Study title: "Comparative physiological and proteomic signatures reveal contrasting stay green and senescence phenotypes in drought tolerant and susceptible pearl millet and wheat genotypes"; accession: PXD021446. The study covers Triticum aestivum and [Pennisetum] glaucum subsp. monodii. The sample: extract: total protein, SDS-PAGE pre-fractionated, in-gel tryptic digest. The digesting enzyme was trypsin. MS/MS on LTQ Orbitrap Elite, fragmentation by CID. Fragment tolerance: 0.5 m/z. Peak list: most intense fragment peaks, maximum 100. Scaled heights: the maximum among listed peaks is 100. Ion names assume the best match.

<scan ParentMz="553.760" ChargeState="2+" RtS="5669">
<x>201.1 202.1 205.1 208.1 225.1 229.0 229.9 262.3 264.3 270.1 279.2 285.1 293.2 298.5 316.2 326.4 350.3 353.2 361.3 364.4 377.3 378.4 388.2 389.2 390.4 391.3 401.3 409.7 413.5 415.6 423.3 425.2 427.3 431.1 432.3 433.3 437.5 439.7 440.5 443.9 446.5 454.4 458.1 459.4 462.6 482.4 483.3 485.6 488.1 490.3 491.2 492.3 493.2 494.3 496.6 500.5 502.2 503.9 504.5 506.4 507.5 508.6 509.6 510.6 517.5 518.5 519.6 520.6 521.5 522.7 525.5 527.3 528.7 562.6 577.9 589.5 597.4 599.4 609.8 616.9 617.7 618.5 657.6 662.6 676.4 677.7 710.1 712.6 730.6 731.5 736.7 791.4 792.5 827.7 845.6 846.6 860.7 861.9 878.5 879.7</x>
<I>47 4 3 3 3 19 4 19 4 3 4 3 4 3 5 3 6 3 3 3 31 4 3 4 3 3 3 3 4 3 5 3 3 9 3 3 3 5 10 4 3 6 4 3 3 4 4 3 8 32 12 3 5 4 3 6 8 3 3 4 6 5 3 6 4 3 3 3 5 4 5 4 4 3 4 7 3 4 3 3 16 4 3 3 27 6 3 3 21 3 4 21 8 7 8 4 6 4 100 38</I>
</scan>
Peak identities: 262.3 [y(2) +SR], 377.3 [y(3) +D], 490.3 [y(4) +L], 676.4 [y(5) +W], 791.4 [y(6) +D], 878.5 [y(7) +S], 229.0 [b(2) +DI], 316.2 [b(3) +S], 730.6 [b(6) +DWL], 201.1 [a(2)], 431.1 [b(4) or y(7)-H2O++], 378.4 [y(3) isotope], 491.2 [y(4) isotope], 731.5 [b(6) isotope], 792.5 [y(6) isotope], 879.7 [y(7) isotope]
Interpretation: DISDWLDSR (99%)
Calculated mass: 1105.5040 Da | Share of listed intensity explained: 53% | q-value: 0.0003 | Precursor neutral mass: 1105.505 Da